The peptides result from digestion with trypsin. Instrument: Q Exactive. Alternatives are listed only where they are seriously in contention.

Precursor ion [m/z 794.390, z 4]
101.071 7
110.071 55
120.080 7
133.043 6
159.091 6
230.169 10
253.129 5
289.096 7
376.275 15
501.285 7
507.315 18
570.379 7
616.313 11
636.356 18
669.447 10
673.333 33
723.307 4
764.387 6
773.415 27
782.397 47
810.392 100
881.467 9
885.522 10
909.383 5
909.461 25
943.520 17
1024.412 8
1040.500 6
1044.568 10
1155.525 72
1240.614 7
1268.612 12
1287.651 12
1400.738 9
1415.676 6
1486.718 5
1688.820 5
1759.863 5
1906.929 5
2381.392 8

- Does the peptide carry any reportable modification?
  Yes, it has a TMT 6/10/11-plex tag on the N-terminus, deamidation on N4, carbamidomethylation on C13 and a TMT 6/10/11-plex tag on K24.

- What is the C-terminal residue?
  K (lysine).

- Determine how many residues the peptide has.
  24 residues in total.

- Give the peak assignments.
  y1 (376.28), y2 (507.32), y3 (636.36), y4 (773.42), y6 (943.52), y7 (1044.57), y9 (1287.65), y10 (1400.74), y12 (1688.82), y13 (1759.86), y14 (1906.93), b3 (501.29), b4 (616.31), b5 (673.33), b6 (810.39), b7 (909.46), b8 (1040.50), b9 (1155.53), b10 (1268.61), b11 (1415.68), b12 (1486.72), a6 (782.40), a7 (881.47), a10 (1240.61), internal C(+57.02)Q (289.10), imm(Q) (101.07), imm(H) (110.07), imm(F) (120.08), imm(C(cam)) (133.04), cleaved tag (230.17)

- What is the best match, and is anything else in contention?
  (+229.16)-AAEN(+0.98)GHVMDIFAC(+57.02)QLDQTGLHEMK(+229.16), probability 99%

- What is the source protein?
  Protein transport protein SEC23 (NEMVEDRAFT_v1g187740, A7SB00), residues 342 to 365.

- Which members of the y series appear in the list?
  y1, y2, y3, y4, y6, y7, y9, y10, y12, y13 and y14.